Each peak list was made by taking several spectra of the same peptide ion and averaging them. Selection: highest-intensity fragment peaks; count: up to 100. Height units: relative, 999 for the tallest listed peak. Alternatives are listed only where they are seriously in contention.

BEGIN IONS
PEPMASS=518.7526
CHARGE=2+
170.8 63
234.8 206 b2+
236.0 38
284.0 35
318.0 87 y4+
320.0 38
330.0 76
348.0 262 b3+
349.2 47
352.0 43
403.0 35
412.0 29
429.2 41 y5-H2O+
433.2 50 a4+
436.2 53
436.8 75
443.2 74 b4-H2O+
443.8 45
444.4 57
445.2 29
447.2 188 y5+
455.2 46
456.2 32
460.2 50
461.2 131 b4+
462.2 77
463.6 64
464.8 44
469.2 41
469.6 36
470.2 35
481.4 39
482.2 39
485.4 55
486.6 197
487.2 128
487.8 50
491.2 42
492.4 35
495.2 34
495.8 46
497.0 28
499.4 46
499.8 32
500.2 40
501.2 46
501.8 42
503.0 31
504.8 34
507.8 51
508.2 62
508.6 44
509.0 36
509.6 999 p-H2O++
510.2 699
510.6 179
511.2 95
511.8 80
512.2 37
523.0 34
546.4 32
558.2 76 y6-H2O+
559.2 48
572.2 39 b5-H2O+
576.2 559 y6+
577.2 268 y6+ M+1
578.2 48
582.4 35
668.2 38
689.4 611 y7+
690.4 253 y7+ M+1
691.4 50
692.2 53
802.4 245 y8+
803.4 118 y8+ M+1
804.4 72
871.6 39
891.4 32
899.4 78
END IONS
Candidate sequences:
- M[Oxidation]SLIEEGGGK | very high
PTMs: oxidation on M1; Matched intensity: 52%; Cleavages seen: 5 of 9

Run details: The origin of the sample is Danio rerio. The peptide ions were fragmented by CID. MS2 resolution: low (0.5 m/z tolerance).